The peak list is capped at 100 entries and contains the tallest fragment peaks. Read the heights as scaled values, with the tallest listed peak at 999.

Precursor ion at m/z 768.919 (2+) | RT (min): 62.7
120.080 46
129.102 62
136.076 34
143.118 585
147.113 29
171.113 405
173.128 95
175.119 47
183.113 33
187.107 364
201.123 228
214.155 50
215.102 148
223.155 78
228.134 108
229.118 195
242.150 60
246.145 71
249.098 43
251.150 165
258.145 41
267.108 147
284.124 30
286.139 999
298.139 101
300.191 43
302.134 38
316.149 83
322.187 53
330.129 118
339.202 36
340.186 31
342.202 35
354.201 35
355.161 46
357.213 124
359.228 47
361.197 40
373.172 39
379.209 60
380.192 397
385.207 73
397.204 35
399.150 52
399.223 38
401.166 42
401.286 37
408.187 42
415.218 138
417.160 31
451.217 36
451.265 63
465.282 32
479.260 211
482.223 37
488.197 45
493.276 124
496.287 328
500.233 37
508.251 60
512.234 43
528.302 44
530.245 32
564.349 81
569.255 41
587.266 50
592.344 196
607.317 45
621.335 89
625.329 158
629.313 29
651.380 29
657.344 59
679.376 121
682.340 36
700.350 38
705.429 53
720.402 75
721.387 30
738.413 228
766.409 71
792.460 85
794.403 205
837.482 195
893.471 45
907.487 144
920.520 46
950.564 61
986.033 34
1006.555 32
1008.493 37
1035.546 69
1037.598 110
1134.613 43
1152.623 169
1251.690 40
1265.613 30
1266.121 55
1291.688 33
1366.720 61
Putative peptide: GLDVDSLVIEHIQV
Probability correct: 99%
Mods: none; Matched intensity: 74%; Protein's organism: Homo sapiens; Measured neutral mass: 1535.823 Da; Order not shown by the fragments: G1-L2, Q13-V14
Annotated peaks:
a2	143.118
b2	171.113
int SL-CO	173.128
int SL-H2O	183.113
int DV-CO	187.107
int SL	201.123
int IQ-CO	214.155
int DV	215.102
int HI-CO	223.155
y2-H2O	228.134
y2-NH3	229.118
int IQ	242.150
y2	246.145
int EH-H2O	249.098
int HI	251.150
a3	258.145
int EH	267.108
int VDS-H2O	284.124
b3	286.139
int DSL-H2O	298.139
int SLV	300.191
int VDS	302.134
int DSL	316.149
int DVD	330.129
y3-NH3	342.202
a4	357.213
y3	359.228
int HIQ	379.209
int IEH	380.192
b4	385.207
int VDSL	415.218
int DVDS	417.160
y4-NH3	479.260
b5-H2O	482.223
int IEHI	493.276
y4	496.287
b5	500.233
int EHIQ	508.251
b6-H2O	569.255
b6	587.266
y5-H2O	607.317
y5	625.329
b7-H2O	682.340
b7	700.350
y6-H2O	720.402
y6-NH3	721.387
y6	738.413
y7	837.482
y8	950.564
y9	1037.598
y10-H2O	1134.613
y10	1152.623
y11	1251.690
b12	1291.688
y12	1366.720

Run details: The sample analysed here came from Homo sapiens. Sample conditions: clinical group: histologically normal; time: fetal; material: testis; extract: basic reversed-phase peptide fractionation; method: basic reversed-phase fractionation, LTQ Orbitrap Elite; fraction: 07. Fragment ions were generated by HCD.